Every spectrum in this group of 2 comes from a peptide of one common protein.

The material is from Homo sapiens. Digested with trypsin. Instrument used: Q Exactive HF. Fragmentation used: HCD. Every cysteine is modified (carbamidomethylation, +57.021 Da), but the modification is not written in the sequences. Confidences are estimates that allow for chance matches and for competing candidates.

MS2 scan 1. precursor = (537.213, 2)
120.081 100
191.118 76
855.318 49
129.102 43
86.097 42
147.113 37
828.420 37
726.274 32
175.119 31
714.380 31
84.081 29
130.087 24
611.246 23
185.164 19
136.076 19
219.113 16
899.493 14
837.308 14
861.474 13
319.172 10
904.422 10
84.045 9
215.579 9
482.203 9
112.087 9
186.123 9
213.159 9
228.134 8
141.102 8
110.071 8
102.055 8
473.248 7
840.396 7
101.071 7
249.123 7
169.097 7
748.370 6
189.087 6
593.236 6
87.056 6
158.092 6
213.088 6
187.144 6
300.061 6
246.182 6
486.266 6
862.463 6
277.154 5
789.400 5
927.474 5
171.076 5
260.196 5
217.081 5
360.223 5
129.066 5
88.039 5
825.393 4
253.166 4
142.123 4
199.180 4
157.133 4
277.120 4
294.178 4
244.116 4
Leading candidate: AFEDEM(diox)SGR
Estimated probability: 90%
Peak identities: 175.119 is y1 | 319.172 is y3 | 482.203 is y4 | 611.246 is y5 | 726.274 is y6 | 855.318 is y7 | 219.113 is b2 | 158.092 is y1-NH3 | 593.236 is y5-H2O | 837.308 is y7-H2O | 191.118 is a2 | 249.123 is internal-FE-CO | 277.120 is internal-FE | 84.045 is immonium E-H2O | 88.039 is immonium D | 102.055 is immonium E | 112.087 is immonium R-NH3 | 120.081 is immonium F

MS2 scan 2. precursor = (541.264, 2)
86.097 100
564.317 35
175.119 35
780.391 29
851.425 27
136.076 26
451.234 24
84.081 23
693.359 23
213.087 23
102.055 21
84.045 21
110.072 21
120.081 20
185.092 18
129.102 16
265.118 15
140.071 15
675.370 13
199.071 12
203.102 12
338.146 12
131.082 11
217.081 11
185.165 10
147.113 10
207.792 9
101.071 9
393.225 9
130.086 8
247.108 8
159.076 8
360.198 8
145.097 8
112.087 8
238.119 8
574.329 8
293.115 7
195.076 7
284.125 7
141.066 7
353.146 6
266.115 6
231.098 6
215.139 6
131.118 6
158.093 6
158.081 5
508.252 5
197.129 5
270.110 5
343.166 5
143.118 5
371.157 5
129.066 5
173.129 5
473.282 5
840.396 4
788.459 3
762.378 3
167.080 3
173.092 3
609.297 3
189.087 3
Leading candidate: ETASELLM(diox)R
Estimated probability: 90%
Peak identities: 175.119 is y1 | 338.146 is y2 | 451.234 is y3 | 564.317 is y4 | 693.359 is y5 | 780.391 is y6 | 851.425 is y7 | 231.098 is b2 | 158.093 is y1-NH3 | 762.378 is y6-H2O | 213.087 is b2-H2O | 284.125 is b3-H2O | 371.157 is b4-H2O | 102.055 is a1 | 203.102 is a2 | 131.082 is internal-AS-CO | 141.066 is internal-AS-H2O | 145.097 is internal-TA-CO | 159.076 is internal-AS | 173.092 is internal-TA | 189.087 is internal-SE-CO | 199.071 is internal-SE-H2O | 217.081 is internal-SE | 84.045 is immonium E-H2O | 86.097 is immonium L/I | 112.087 is immonium R-NH3

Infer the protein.
Spectrin beta chain, non-erythrocytic 1 (SPTBN1, Q01082).